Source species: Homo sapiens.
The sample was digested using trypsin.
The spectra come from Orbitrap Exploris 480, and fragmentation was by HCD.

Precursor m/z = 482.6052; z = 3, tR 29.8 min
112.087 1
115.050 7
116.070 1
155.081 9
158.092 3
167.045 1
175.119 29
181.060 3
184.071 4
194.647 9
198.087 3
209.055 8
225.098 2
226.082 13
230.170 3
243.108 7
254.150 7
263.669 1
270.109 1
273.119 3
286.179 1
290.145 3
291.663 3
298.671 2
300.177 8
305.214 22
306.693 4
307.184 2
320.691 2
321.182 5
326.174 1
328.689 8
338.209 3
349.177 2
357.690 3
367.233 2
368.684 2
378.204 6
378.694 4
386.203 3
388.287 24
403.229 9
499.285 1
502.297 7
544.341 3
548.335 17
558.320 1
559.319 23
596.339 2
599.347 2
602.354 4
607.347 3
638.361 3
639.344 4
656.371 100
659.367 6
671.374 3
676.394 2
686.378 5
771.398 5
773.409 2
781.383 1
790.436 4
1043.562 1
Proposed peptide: NQK(+304.21)DPGVLDR
Probability correct: 99%
Calculated mass: 1444.7959 Da
Share of listed intensity explained: 68%
Precursor neutral mass: 1444.794 Da
Order not fixed by the main ion series: N1-Q2
Fragment annotation:
112.087 1 imm(R-17)
115.050 7 unknown
116.070 1 unknown
155.081 9 int. PG
158.092 3 y1-17
167.045 1 unknown
175.119 29 y1
181.060 3 unknown
184.071 4 unknown
194.647 9 unknown
198.087 3 unknown
209.055 8 unknown
225.098 2 b2-18
226.082 13 b2-17
230.170 3 unknown
243.108 7 b2
254.150 7 int. PGV
263.669 1 unknown
270.109 1 int. DPG
273.119 3 y2-17
286.179 1 unknown
290.145 3 y2
291.663 3 unknown
298.671 2 unknown
300.177 8 unknown
305.214 22 tag ion
306.693 4 unknown
307.184 2 unknown
320.691 2 unknown
321.182 5 unknown
326.174 1 unknown
328.689 8 y6^2+
338.209 3 b3^2+
349.177 2 unknown
357.690 3 unknown
367.233 2 int. PGVL
368.684 2 unknown
378.204 6 unknown
378.694 4 unknown
386.203 3 y7^2+
388.287 24 unknown
403.229 9 y3
499.285 1 unknown
502.297 7 y4
544.341 3 unknown
548.335 17 int. K(+304.21)D
558.320 1 unknown
559.319 23 y5
596.339 2 unknown
599.347 2 unknown
602.354 4 y8^2+
607.347 3 unknown
638.361 3 y6-18
639.344 4 y6-17
656.371 100 y6
659.367 6 unknown
671.374 3 unknown
676.394 2 int. QK(+304.21)D
686.378 5 unknown
771.398 5 y7
773.409 2 b4-17
781.383 1 unknown
790.436 4 b4
1043.562 1 unknown